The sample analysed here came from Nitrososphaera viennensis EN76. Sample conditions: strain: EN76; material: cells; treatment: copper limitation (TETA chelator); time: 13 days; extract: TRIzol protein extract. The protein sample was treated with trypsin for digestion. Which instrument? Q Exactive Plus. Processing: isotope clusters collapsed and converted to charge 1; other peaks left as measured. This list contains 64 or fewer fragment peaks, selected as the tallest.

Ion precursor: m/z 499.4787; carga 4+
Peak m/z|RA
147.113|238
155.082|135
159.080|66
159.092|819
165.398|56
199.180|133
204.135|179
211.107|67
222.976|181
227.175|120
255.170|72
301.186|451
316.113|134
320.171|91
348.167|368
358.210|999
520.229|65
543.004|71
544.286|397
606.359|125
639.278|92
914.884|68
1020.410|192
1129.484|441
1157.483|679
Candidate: IN[-17.0265]HSDGEHFHFFWGPGK
Chance of being right: 70%
Competing matches: none
Labelled peaks: 147.113 [y1+], 155.082 [int(GP)], 159.092 [Imm-W], 204.135 [y2+], 211.107 [b2+], 301.186 [y3+], 320.171 [a3+], 348.167 [b3+], 358.210 [y4+], 544.286 [y5+], 1020.410 [b9+], 1129.484 [a10+], 1157.483 [b10+]